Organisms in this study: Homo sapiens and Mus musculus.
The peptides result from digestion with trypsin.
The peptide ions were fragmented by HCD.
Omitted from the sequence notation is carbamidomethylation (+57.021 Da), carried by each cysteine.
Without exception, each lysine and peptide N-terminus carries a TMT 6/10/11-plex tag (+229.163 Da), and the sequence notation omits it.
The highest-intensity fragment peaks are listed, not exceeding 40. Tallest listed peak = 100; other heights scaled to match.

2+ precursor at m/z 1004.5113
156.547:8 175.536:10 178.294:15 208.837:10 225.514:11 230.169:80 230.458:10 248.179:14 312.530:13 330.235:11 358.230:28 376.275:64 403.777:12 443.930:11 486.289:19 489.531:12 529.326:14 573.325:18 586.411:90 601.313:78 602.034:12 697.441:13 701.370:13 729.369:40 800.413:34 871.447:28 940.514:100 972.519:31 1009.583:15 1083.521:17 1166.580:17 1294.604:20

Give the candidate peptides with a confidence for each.
QQDGAAAM(ox)EM(ox)QPLK
Conf.: 99%
Close rivals: n/a

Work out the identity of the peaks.
y3	586.411
whole tag	230.169
b3	601.313
y1	376.275
b5	729.369
b6	800.413
prec-64^2	972.519
b1	358.230
b7	871.447
b2	486.289
a3	573.325
b9-64	1083.521
y4-17	697.441
a1	330.235

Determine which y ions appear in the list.
y1 and y3.